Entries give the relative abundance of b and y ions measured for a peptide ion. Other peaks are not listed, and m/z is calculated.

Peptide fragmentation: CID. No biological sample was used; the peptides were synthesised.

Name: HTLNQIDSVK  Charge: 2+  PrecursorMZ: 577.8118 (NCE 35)
239.1139,26 (b2)
246.1812,2 (y2)
333.2133,42 (y3)
345.1951,4 (y6++)
352.1979,3 (b3)
354.1954,5 (b6++)
402.2165,3 (y7++)
411.7089,2 (b7++)
448.2402,23 (y4)
458.7585,2 (y8++)
466.2408,5 (b4)
504.7591,14 (b9++)
509.2824,4 (y9++)
561.3243,24 (y5)
594.2994,11 (b5)
689.3828,14 (y6)
707.3835,15 (b6)
803.4258,26 (y7)
822.4105,22 (b7)
909.4424,7 (b8)
916.5098,100 (y8)
1008.5109,18 (b9)
1017.5575,48 (y9)

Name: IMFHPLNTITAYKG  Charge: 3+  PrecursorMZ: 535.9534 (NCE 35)
204.1343,6 (y2)
219.6210,2 (y4++)
245.1318,10 (b2)
270.1448,10 (y5++)
326.6869,4 (y6++)
367.1976,18 (y3)
370.2016,2 (b6++)
377.2107,2 (y7++)
392.2002,1 (b3)
427.2231,6 (b7++)
434.2322,2 (y8++)
438.2347,22 (y4)
477.7469,50 (b8++)
490.7742,9 (y9++)
529.2592,9 (b4)
539.2824,8 (y5)
584.8128,18 (b10++)
620.3314,2 (b11++)
626.3119,4 (b5)
652.3665,12 (y6)
681.3643,100 (y12++)
701.8630,7 (b12++)
739.3960,4 (b6)
746.8845,40 (y13++)
753.4141,5 (y7)
765.9105,3 (b13++)
853.4389,7 (b7)
867.4570,4 (y8)
954.4866,31 (b8)
1067.5707,4 (b9)
1077.5939,4 (y10)

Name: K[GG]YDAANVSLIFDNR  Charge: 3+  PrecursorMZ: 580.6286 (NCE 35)
203.6079,3 (b2++)
289.1619,8 (y2)
332.6743,8 (y5++)
389.1799,9 (b6++)
404.1888,27 (y3)
406.2085,2 (b2)
432.7323,9 (y7++)
438.7141,25 (b7++)
482.2302,20 (b8++)
521.2354,25 (b3)
539.2880,27 (y9++)
551.2573,100 (y4)
574.8066,2 (y10++)
592.2725,1 (b4)
595.3142,55 (b10++)
663.3097,4 (b5)
664.3413,75 (y5)
668.8484,33 (b11++)
726.3619,11 (b12++)
777.4254,26 (y6)
783.3834,2 (b13++)
864.4574,19 (y7)
876.4210,8 (b7)
963.4531,5 (b8)
1076.5371,9 (b9)
1077.5687,5 (y9)

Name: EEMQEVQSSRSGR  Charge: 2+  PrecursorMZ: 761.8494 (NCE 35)
232.1404,2 (y2)
259.0925,2 (b2)
319.1725,10 (y3)
389.2017,7 (y7++)
390.1329,4 (b3)
438.7359,23 (y8++)
503.2572,4 (y9++)
518.1915,3 (b4)
562.3056,5 (y5)
567.2865,8 (y10++)
602.7668,5 (b10++)
632.8068,100 (y11++)
646.2828,1 (b11++)
647.2341,5 (b5)
649.3376,8 (y6)
697.3281,64 (y12++)
777.3962,5 (y7)
874.3611,1 (b7)
876.4646,11 (y8)
961.3931,2 (b8)
1005.5072,2 (y9)
1048.4252,2 (b9)
1133.5658,1 (y10)
1204.5262,6 (b10)
1291.5583,1 (b11)
1348.5797,12 (b12)